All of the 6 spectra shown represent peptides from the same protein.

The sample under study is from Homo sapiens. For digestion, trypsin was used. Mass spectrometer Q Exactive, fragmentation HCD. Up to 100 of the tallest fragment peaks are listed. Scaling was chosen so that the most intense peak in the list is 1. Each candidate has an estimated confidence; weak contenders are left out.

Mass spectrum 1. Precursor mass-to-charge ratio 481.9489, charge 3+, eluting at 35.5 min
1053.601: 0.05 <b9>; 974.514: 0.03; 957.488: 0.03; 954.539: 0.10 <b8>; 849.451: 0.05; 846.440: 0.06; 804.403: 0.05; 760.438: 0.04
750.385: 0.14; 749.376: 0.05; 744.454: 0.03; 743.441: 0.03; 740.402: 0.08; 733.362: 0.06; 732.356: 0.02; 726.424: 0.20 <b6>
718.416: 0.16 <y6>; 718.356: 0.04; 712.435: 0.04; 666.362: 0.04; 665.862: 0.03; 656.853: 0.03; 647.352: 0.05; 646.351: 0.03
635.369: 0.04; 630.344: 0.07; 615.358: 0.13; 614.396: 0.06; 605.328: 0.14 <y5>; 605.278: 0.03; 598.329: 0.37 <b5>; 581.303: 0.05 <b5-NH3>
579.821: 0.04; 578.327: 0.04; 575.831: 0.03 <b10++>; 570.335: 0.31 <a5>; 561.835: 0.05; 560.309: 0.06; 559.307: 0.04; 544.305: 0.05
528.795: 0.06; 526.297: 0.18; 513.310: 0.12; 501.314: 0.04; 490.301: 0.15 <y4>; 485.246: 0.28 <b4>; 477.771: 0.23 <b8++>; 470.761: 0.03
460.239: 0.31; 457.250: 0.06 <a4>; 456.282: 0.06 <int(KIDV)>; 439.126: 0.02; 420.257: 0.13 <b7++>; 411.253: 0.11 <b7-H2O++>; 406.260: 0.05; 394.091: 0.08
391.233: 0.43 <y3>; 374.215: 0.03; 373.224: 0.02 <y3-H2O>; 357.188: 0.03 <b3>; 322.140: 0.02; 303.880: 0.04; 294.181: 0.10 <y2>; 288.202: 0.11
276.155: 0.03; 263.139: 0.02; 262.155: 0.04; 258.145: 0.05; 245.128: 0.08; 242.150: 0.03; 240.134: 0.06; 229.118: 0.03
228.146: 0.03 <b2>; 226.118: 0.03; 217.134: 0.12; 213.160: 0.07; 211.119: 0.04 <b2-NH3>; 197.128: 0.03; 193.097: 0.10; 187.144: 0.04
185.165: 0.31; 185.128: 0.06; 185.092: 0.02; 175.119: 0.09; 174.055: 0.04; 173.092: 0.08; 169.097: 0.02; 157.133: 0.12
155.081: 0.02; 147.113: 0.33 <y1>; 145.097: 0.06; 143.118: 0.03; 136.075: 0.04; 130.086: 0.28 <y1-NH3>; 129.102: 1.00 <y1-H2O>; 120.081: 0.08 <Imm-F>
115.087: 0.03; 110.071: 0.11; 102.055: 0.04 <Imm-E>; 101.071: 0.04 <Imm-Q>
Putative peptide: AREQLKIDVPFK [99%]

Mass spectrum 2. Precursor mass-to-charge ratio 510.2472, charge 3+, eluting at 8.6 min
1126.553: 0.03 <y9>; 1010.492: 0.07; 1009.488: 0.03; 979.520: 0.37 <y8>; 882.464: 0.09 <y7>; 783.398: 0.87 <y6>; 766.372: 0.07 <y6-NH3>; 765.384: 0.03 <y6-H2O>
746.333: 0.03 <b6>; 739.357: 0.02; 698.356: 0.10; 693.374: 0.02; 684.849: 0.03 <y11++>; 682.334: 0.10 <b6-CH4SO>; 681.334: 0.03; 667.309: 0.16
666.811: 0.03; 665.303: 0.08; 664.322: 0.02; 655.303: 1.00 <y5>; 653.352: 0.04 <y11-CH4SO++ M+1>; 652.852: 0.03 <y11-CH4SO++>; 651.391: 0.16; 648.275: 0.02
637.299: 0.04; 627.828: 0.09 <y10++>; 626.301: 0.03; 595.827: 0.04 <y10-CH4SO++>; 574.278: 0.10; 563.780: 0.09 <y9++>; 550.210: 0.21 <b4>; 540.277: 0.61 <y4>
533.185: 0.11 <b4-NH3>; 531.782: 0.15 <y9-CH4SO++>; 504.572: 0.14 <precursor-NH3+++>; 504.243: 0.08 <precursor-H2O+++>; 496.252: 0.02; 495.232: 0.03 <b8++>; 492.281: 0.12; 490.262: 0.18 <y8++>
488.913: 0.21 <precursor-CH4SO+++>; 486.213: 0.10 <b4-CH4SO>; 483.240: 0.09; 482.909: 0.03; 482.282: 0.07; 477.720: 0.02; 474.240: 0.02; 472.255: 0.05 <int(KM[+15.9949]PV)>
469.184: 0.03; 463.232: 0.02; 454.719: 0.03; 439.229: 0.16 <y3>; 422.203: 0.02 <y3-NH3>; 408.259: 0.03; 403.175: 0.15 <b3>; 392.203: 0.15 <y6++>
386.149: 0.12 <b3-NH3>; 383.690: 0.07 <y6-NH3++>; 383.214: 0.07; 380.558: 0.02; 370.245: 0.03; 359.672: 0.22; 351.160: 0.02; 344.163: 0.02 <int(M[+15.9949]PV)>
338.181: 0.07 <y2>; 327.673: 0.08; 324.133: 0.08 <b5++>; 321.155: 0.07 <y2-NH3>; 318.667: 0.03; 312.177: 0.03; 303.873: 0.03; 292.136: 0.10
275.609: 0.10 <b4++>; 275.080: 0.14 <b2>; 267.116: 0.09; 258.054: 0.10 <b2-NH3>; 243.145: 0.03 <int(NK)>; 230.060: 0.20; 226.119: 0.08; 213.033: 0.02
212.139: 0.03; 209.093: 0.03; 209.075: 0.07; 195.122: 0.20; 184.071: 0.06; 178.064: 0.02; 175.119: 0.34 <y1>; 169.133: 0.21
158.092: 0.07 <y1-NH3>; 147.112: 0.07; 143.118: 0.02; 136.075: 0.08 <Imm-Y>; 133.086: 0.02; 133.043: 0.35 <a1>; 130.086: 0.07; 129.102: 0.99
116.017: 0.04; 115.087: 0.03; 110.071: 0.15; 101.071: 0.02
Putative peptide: C[+57.0215]NKM[+15.9949]PVKDTTYR [99%]

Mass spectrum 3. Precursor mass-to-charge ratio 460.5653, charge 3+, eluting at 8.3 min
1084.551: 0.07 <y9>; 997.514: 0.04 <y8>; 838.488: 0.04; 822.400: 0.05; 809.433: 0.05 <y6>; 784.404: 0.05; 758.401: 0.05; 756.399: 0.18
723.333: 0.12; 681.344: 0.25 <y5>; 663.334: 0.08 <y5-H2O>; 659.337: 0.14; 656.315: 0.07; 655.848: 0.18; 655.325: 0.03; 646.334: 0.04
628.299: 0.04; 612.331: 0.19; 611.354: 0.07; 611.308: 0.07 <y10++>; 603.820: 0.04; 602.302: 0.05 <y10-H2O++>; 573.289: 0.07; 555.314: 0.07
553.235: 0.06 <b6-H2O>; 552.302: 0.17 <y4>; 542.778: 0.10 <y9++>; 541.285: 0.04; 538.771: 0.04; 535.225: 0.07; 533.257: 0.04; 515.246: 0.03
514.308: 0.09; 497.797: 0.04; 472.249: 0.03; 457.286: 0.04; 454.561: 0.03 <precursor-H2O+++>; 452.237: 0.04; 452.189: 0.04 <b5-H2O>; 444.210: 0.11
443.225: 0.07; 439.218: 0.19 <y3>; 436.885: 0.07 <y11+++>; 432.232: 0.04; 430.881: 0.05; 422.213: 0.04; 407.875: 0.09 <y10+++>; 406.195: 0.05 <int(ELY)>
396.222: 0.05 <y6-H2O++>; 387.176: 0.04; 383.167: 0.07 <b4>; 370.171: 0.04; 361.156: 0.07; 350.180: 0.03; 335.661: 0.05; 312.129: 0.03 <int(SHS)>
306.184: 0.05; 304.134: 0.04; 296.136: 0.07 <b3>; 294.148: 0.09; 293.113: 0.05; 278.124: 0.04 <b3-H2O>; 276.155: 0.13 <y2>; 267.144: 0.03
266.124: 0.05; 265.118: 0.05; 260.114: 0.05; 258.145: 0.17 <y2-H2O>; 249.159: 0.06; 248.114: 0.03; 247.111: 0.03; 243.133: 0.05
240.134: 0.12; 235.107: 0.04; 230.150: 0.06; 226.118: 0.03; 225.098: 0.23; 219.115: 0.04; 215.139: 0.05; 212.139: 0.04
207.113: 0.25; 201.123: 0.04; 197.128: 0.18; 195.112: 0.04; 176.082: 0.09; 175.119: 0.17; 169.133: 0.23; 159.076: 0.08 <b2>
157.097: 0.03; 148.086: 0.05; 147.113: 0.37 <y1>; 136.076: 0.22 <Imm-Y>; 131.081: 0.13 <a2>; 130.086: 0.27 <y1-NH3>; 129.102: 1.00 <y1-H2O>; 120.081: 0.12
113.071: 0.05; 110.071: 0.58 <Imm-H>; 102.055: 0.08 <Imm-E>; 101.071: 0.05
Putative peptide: ASHSSTKELYEK [99%]

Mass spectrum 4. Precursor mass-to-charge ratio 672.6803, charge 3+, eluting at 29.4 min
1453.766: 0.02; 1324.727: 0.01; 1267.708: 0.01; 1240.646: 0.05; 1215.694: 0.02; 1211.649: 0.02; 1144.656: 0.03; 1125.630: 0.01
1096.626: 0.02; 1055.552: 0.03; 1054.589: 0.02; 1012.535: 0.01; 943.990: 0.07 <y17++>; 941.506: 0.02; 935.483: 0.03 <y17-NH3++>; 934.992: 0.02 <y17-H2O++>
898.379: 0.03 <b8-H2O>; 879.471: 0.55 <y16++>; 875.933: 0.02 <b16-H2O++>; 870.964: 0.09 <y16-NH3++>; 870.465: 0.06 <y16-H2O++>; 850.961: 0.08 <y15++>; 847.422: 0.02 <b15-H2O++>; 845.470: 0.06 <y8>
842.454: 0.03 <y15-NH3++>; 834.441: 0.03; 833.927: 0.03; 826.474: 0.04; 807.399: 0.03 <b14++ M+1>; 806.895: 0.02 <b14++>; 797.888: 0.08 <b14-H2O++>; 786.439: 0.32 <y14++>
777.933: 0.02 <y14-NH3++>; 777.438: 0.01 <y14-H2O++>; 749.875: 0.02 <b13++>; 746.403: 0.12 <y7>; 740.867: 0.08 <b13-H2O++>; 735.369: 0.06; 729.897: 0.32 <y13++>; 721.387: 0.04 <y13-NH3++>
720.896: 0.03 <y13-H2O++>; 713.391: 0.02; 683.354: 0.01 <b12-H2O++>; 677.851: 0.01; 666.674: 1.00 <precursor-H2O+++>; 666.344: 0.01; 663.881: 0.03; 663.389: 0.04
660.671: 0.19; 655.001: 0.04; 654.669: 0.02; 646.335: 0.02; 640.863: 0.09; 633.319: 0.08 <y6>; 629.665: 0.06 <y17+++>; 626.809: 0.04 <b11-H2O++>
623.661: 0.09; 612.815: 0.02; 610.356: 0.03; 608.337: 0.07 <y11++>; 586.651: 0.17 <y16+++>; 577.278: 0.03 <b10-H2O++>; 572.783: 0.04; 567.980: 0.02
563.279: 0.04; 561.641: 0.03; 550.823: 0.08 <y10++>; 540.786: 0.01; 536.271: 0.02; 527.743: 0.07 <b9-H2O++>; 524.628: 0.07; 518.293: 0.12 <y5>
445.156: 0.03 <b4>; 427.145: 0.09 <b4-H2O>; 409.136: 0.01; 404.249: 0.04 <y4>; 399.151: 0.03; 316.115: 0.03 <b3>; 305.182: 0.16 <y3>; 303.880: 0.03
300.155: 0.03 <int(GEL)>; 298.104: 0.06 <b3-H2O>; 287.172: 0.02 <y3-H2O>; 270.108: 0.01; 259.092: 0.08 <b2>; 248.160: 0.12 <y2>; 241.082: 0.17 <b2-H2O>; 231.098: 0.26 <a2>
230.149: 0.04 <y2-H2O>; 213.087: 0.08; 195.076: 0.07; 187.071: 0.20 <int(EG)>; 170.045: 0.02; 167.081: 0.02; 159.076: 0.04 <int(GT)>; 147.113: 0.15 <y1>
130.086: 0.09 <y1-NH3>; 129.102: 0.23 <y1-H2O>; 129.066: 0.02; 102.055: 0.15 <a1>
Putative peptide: EEGELDKDRVVIDNVGTK [99%]

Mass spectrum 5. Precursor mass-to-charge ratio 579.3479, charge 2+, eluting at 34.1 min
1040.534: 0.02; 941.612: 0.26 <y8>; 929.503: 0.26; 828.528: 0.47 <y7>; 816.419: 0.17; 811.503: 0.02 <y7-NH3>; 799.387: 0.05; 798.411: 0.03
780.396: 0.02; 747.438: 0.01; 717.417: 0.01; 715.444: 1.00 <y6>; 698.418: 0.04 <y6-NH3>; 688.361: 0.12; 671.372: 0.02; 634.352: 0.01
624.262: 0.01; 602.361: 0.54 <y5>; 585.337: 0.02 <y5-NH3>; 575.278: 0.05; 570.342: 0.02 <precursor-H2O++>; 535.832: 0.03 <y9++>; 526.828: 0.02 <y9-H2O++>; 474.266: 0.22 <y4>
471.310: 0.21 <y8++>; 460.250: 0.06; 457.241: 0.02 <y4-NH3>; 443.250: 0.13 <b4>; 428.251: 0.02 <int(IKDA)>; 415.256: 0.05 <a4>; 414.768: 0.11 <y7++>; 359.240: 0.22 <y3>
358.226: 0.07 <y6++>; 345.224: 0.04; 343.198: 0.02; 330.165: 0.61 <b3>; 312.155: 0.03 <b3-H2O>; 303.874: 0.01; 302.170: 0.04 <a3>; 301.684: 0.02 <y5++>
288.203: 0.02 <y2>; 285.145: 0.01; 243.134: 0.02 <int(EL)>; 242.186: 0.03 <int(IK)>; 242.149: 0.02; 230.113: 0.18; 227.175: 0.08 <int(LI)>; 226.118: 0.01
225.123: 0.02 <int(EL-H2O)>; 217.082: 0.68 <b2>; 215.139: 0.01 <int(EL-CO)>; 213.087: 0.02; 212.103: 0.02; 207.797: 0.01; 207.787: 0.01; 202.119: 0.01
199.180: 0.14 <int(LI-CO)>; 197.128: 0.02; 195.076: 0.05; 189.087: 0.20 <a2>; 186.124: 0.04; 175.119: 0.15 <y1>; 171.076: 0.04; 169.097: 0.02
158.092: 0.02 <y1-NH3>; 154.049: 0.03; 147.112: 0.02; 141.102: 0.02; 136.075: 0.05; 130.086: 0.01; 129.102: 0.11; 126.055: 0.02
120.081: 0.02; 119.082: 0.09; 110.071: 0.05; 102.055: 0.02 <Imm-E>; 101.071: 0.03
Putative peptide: SELIIKDALR [99%]

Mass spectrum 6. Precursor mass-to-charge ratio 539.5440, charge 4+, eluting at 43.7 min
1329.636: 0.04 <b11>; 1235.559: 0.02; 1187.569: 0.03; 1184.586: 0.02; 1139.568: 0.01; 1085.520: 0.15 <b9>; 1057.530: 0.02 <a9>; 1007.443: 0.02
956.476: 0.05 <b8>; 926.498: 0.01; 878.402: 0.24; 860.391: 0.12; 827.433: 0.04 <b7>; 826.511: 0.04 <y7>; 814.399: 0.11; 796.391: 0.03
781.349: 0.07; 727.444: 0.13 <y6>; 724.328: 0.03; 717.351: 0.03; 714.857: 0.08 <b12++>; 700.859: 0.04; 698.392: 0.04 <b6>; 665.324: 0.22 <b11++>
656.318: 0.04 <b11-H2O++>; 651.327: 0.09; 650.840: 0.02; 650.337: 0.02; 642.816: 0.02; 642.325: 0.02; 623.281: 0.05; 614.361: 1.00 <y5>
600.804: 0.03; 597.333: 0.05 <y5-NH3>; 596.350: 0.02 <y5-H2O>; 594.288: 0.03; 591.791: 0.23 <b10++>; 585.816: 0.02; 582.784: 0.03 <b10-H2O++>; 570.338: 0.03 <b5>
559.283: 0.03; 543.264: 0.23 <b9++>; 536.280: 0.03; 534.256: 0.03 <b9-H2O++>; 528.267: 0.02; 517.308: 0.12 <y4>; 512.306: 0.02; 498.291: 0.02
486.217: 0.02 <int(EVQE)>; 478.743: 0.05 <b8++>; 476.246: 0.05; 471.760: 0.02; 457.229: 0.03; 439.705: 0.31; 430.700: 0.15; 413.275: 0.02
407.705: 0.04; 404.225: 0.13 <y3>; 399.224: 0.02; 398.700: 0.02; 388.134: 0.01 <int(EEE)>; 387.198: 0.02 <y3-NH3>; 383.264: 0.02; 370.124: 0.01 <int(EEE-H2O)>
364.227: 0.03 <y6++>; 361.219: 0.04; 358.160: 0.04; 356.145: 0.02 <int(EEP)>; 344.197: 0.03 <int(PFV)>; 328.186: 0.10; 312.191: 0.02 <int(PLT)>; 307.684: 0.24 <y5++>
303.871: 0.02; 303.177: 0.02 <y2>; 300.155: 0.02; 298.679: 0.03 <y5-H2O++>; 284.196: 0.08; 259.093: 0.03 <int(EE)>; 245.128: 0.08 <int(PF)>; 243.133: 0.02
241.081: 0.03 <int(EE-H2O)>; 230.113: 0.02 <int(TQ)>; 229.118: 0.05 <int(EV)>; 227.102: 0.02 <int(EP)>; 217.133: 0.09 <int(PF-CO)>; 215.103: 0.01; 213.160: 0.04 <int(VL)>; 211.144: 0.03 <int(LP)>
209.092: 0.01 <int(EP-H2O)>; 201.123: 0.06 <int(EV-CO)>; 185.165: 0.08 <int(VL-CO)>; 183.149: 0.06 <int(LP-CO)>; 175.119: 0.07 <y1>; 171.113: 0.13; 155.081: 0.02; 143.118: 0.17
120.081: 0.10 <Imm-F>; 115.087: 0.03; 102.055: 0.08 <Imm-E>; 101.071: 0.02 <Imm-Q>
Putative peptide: RKGEVQEEEPFVLPLTQR [99%]

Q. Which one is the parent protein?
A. Titin (TTN, Q8WZ42).